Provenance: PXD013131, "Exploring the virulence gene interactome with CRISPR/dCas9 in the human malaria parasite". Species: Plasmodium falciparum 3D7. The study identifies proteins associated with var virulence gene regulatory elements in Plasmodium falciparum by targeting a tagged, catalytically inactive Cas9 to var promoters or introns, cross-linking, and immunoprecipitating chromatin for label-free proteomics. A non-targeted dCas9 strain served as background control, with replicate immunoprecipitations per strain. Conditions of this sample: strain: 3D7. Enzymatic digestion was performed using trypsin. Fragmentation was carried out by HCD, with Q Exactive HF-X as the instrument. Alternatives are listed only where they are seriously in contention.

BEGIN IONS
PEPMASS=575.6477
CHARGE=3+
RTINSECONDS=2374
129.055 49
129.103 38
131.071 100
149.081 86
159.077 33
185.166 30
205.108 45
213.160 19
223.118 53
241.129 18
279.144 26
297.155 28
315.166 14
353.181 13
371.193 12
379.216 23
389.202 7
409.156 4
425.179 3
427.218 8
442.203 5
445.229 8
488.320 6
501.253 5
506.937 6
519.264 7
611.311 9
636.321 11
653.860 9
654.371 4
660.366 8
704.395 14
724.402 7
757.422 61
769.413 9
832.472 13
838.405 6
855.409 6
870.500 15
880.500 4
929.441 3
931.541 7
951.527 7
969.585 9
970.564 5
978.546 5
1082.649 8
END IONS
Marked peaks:
y1-H2O	129.103
y7 2+	379.216
y4	488.320
y6	660.366
y7	757.422
b8-NH3	838.405
y8	870.500
y9	969.585
y10	1082.649
Hits:
1) SNNNNVLVLPGDKNVK, good
Calculated mass: 1723.9217 Da; Matched intensity: 20%; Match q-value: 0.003; Protein match: Sodium-dependent phosphate transporter (PiT, Q7YUD6); Observed mass: 1723.921 Da